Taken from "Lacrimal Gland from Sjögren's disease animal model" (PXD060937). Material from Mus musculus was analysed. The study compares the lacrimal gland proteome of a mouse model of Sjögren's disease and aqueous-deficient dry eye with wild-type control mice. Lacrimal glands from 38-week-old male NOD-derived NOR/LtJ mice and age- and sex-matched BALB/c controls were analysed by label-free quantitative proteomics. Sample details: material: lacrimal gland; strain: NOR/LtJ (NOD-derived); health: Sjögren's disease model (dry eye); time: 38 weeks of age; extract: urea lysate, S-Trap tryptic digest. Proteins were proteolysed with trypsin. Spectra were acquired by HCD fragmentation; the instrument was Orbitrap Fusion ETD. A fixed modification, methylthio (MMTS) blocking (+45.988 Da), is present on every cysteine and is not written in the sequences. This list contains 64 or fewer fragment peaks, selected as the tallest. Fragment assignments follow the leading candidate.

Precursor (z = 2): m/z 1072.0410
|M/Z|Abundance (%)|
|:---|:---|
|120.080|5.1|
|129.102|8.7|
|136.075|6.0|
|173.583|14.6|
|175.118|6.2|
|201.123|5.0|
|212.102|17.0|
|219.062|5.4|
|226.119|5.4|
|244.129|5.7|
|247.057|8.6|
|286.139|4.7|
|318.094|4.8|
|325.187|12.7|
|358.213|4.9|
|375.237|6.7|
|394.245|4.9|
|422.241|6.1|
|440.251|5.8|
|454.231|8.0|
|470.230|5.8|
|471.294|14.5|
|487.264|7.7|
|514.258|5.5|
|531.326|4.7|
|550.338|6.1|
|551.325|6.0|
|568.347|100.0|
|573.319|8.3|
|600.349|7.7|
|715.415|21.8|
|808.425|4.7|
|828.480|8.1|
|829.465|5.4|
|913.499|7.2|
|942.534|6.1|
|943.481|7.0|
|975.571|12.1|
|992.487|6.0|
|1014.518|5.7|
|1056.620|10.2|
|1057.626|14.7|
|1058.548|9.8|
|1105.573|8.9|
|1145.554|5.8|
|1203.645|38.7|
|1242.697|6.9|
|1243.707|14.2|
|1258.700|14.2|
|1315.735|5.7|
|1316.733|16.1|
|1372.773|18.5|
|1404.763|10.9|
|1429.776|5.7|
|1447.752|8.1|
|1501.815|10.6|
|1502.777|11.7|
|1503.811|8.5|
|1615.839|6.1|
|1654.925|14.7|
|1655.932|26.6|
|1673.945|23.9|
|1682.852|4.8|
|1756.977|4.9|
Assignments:
471.29  y4+
568.35  y5+ +P
715.42  y6+ +F
975.57  y8+ +FI
1258.70  y11+ +PSV
1315.74  y12+ +G
1372.77  y13+ +G
1501.82  y14+ +E
913.50  y17++ +PNL
247.06  b2+ +CP
318.09  b3+ +A
129.10  y1-H2O+
551.33  y5-NH3+
1057.63  y9-NH3+
219.06  a2+
212.10  internal-GGP
325.19  internal-PNL
358.21  internal-IFP
422.24  internal-PPNI
454.23  internal-PNLE
120.08  Imm-F
Likeliest peptide: CPAPNLEGGPSVFIFPPNIK
Estimated probability: 0.98
Theoretical neutral mass: 2142.0642 Da | Mass error: +1.5 ppm | Bond coverage: 10 of 19 | Observed mass: 2142.067 Da | Stretches of unproven order: C1-P2, P4-L6, P10-V12, F13-I14, P17-K20
Another precursor seems to contribute: EASVTPSNLWGGQGLLGVSIR/2 at m/z 1071.07, with y1+ 175.12, y3+ 375.24, y5+ 531.33, y11+ 1056.62, y12+ 1242.70